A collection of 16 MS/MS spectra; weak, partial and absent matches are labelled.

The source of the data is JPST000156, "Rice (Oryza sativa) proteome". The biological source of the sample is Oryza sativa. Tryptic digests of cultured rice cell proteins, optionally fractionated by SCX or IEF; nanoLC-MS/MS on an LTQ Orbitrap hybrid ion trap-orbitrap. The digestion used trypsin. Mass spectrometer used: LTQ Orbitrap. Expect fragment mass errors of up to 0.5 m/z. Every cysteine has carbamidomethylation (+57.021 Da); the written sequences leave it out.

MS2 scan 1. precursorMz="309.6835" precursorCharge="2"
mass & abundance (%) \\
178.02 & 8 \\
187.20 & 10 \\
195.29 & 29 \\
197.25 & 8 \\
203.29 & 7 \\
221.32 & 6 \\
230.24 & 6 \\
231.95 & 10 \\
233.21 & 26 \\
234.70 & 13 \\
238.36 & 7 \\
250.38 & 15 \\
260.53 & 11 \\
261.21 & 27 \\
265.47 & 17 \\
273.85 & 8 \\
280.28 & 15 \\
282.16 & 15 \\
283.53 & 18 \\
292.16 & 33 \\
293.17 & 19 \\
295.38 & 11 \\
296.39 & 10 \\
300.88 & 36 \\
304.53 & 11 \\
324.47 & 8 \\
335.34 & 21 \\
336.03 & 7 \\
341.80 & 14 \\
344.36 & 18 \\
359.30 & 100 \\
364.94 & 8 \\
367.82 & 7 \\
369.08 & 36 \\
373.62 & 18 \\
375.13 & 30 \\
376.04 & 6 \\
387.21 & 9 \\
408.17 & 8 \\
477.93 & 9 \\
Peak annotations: no assignments
Interpretation: unidentified

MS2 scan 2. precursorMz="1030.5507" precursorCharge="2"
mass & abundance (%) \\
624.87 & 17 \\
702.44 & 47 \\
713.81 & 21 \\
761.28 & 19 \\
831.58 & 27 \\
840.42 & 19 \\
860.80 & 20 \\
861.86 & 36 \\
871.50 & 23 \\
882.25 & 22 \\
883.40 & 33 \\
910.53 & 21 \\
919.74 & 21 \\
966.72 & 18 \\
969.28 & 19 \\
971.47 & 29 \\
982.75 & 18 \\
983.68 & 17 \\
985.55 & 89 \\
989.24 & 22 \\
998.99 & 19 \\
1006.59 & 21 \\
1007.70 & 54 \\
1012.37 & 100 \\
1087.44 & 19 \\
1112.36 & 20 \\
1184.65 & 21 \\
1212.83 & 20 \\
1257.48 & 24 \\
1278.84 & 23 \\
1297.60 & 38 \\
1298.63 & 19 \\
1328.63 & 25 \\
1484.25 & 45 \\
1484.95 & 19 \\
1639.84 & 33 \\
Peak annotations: no assignments
Interpretation: no confident match

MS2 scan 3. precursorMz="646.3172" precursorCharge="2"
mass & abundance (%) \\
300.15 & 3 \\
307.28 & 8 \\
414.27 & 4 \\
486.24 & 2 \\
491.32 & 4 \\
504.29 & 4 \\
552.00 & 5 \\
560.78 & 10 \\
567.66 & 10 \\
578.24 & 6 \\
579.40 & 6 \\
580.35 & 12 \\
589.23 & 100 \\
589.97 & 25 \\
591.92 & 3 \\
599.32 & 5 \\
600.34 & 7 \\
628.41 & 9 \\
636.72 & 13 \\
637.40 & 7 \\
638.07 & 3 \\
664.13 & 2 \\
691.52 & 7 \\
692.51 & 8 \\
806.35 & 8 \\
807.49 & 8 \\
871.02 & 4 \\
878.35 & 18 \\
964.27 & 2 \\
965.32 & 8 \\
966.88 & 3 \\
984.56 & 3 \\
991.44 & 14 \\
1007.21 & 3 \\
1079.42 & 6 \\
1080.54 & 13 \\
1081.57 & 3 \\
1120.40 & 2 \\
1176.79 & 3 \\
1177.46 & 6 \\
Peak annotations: no assignments
Interpretation: not identified

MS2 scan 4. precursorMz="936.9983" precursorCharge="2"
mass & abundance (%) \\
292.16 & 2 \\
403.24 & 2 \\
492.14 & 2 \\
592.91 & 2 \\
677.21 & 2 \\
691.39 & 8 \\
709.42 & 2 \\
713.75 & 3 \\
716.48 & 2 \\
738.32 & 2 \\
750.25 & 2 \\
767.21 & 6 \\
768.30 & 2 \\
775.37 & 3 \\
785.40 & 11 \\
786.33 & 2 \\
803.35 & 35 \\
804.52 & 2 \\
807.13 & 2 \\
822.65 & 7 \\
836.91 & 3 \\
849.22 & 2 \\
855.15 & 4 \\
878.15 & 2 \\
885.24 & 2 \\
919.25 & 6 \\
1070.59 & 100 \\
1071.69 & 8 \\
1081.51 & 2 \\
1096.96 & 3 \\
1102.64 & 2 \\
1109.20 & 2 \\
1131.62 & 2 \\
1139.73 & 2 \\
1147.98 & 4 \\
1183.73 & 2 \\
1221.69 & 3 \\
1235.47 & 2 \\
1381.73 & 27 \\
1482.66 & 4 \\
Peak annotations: y(7)+ 716.48, y(10)+ +PPC 1070.59, y(13)+ +PTL 1381.73, y(13)++ 691.39, y(15)++ +YQ 836.91, b(4)+ 492.14, b(7)+ +PTL 803.35, b(7)-H2O+ 785.40, b(10)-H2O+ 1139.73, a(7)+ 775.37, b(7)+ isotope 804.52, y(10)+ isotope 1071.69
Interpretation: SLYQPTLPPCLQGATVK
Estimated probability: 90%
Formula: C84H137N21O25S
Theoretical neutral mass: 1871.9815 Da
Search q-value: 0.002
Organism: Oryza sativa

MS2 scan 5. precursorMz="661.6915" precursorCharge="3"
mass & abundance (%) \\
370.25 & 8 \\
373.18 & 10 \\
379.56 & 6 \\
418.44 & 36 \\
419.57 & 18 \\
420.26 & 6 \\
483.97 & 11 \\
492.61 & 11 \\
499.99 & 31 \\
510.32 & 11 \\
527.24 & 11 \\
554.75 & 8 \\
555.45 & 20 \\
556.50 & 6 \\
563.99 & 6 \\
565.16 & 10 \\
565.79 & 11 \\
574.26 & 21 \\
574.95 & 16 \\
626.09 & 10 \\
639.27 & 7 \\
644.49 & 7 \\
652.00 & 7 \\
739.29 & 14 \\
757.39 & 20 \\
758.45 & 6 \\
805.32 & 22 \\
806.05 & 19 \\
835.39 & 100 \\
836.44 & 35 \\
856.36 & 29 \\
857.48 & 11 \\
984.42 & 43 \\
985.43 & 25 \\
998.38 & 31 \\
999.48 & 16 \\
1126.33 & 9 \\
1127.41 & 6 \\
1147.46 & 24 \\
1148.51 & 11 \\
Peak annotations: no assignments
Interpretation: none found

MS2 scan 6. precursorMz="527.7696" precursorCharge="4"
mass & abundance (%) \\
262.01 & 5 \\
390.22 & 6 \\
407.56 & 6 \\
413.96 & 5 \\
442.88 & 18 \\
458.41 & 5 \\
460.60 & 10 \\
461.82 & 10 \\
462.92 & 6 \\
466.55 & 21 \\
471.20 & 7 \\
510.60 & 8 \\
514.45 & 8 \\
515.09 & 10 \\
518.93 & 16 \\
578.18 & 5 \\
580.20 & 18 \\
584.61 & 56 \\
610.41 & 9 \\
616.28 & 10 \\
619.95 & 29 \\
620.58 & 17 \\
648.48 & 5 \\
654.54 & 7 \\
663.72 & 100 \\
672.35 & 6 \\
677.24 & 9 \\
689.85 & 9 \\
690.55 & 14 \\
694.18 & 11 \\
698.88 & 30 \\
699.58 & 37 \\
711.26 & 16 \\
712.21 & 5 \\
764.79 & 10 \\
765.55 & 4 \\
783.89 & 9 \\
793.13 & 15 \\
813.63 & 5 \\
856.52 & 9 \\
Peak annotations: no assignments
Interpretation: none found

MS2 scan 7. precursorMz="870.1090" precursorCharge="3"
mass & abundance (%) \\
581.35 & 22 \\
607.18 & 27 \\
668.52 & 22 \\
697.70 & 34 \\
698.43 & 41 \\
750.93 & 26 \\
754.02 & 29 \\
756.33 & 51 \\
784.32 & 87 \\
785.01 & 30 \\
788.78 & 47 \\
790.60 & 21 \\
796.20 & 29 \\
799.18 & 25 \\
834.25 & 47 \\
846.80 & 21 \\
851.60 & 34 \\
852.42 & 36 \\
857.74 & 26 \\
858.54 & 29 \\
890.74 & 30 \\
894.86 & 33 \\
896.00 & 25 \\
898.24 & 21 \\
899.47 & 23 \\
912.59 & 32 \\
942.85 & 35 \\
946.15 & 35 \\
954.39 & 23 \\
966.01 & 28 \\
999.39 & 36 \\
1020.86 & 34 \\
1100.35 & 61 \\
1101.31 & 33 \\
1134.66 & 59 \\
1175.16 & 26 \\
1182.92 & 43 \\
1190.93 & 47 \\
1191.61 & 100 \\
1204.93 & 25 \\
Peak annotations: no assignments
Interpretation: none found

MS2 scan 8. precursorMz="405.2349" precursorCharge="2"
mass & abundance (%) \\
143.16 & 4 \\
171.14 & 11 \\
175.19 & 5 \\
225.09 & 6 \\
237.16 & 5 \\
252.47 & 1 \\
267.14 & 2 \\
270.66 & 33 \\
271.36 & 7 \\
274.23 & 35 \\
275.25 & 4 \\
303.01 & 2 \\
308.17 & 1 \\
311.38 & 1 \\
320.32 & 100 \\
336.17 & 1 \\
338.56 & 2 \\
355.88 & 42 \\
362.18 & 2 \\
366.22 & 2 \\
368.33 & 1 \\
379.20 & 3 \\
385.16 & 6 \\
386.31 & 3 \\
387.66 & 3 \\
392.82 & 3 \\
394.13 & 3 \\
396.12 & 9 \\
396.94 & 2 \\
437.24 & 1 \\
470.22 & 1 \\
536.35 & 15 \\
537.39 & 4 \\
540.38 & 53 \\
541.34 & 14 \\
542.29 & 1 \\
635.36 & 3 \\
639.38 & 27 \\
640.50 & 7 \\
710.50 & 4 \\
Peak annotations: y(1)+ +R 175.19, y(2)+ +V 274.23, y(4)+ +HE 540.38, y(4)++ 270.66, y(5)+ +V 639.38, y(5)++ 320.32, y(6)+ +A 710.50, y(6)++ 355.88, b(2)+ +VA 171.14, b(5)+ +VHE 536.35, b(6)+ +V 635.36, a(2)+ 143.16, precursor-H2O++ 396.12, b(5)+ isotope 537.39, y(4)+ isotope 541.34, y(5)+ isotope 640.50
Interpretation: VAVHEVR
Estimated probability: 75%

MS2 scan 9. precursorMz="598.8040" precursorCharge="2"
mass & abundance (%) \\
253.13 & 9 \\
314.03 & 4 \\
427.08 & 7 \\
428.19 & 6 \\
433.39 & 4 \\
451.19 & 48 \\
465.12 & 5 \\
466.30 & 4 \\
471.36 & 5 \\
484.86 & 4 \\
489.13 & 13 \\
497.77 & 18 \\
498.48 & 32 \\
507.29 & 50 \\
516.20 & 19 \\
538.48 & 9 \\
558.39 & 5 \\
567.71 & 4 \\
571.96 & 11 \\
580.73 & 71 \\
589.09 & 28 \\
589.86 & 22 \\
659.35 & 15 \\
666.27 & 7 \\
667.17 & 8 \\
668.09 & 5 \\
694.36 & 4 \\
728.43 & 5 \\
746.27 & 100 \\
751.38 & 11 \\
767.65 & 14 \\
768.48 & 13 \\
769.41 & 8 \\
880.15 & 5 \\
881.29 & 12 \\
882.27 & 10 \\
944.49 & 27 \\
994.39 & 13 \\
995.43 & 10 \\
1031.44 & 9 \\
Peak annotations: no assignments
Interpretation: none found

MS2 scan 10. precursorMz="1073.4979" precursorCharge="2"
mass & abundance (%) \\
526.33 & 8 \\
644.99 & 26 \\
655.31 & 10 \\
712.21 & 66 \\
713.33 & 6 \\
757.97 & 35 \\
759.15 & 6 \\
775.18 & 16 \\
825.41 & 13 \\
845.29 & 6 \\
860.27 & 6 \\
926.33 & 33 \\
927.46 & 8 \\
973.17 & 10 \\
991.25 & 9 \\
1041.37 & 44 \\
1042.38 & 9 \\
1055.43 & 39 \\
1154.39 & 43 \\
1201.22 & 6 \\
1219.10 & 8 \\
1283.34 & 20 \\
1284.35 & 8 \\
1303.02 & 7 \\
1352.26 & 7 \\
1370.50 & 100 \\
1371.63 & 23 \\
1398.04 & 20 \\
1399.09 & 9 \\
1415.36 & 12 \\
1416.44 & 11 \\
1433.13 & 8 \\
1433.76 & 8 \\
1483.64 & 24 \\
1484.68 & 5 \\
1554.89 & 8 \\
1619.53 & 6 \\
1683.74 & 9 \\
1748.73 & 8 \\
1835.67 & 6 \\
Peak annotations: no assignments
Interpretation: not identified

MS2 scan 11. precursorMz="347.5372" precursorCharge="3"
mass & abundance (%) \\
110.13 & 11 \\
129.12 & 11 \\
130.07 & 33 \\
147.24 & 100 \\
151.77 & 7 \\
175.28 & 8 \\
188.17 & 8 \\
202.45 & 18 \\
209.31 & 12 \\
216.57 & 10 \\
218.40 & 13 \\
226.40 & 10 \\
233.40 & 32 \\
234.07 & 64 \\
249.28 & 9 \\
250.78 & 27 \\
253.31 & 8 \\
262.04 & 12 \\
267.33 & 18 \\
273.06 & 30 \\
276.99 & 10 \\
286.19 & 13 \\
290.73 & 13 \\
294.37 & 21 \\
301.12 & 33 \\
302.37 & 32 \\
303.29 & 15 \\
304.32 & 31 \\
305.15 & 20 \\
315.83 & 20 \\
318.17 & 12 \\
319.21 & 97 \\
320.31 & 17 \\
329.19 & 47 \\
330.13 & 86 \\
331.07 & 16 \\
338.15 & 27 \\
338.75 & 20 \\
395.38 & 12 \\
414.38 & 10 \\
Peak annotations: no assignments
Interpretation: none found

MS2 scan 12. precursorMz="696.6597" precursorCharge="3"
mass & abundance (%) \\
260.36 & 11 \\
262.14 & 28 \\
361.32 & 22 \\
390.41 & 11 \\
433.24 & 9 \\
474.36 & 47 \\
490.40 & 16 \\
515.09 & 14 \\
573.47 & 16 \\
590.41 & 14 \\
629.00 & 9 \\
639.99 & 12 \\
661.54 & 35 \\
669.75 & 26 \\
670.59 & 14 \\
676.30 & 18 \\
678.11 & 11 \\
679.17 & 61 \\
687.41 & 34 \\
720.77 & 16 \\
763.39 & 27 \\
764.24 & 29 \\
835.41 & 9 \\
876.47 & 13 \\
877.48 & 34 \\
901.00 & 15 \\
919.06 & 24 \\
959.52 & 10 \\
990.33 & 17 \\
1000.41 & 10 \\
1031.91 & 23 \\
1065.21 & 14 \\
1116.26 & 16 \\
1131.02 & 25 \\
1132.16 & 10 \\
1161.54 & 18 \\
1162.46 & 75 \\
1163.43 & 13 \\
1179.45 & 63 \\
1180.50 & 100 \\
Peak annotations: no assignments
Interpretation: unknown

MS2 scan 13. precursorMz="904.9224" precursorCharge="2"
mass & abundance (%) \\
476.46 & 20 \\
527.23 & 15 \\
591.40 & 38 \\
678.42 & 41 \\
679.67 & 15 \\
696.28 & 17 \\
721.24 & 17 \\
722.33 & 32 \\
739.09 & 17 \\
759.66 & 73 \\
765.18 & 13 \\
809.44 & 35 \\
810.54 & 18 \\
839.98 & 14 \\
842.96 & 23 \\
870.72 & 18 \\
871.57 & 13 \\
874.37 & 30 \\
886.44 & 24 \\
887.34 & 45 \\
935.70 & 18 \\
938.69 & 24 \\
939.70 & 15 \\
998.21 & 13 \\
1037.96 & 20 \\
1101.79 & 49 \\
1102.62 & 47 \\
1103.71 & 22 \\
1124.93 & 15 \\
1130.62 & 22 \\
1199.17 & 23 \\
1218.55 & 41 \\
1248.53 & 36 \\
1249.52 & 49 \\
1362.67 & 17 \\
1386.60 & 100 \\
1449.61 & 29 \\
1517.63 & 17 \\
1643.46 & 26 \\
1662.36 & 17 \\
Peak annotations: y(6)+ 678.42, y(8)+ +EQ 935.70, y(11)+ +PSV 1218.55, y(13)+ +PA 1386.60, y(14)+ +M 1517.63, y(14)++ 759.66, b(5)+ 591.40, b(8)+ +PSV 874.37
Interpretation: MCMPAPSVEQFVDAVK
Estimated probability: 90%
Formula: C78H125N19O24S3
Theoretical neutral mass: 1807.8307 Da
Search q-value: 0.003

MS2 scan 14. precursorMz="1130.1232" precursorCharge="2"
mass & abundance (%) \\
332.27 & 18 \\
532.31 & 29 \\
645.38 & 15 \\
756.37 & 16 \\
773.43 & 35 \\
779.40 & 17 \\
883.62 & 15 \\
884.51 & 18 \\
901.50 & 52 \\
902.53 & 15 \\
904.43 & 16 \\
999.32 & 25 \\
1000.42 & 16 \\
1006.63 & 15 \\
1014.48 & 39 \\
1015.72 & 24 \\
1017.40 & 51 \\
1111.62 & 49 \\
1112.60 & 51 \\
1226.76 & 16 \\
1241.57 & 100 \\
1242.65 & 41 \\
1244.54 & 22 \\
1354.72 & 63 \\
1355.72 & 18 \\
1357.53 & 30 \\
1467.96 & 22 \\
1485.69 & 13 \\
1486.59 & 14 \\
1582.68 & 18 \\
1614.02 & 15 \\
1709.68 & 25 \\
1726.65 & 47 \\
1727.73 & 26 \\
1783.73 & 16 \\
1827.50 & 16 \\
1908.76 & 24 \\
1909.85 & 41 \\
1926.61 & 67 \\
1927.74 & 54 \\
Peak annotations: no assignments
Interpretation: unknown

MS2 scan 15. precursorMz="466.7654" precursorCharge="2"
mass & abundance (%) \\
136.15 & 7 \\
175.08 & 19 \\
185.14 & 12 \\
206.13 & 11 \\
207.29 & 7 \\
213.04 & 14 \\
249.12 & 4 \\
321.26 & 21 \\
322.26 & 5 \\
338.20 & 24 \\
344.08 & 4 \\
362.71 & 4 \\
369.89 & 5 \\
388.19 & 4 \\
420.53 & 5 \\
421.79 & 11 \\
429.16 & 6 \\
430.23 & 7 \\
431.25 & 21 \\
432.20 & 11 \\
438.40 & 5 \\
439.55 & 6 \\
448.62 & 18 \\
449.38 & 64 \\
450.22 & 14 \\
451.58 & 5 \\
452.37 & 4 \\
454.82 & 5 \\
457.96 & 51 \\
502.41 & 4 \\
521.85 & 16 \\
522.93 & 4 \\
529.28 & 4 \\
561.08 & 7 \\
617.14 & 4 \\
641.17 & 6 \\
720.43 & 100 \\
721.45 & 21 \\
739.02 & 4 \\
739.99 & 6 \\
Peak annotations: no assignments
Interpretation: none found

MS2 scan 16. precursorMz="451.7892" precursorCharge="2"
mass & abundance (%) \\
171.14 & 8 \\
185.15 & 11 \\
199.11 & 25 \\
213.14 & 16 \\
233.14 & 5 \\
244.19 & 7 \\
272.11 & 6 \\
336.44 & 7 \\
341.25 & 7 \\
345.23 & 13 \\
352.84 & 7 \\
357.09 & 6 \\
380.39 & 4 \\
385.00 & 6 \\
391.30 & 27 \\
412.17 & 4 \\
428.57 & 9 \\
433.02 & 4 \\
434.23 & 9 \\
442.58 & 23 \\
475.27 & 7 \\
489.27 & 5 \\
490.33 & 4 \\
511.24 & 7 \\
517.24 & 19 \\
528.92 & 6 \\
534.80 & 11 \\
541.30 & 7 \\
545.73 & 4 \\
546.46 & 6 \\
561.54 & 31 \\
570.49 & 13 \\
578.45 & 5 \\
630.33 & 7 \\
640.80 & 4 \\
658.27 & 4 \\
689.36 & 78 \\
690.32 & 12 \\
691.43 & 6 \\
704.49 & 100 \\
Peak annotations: y(3)+ +PLK 357.09, y(5)+ +IA 541.30, y(6)+ +Y 704.49, y(6)++ 352.84, b(2)+ +VV 199.11, b(4)+ +YI 475.27, b(5)+ +A 546.46, a(2)+ 171.14, precursor-H2O++ 442.58
Interpretation: VVYIAPLK
Estimated probability: 70%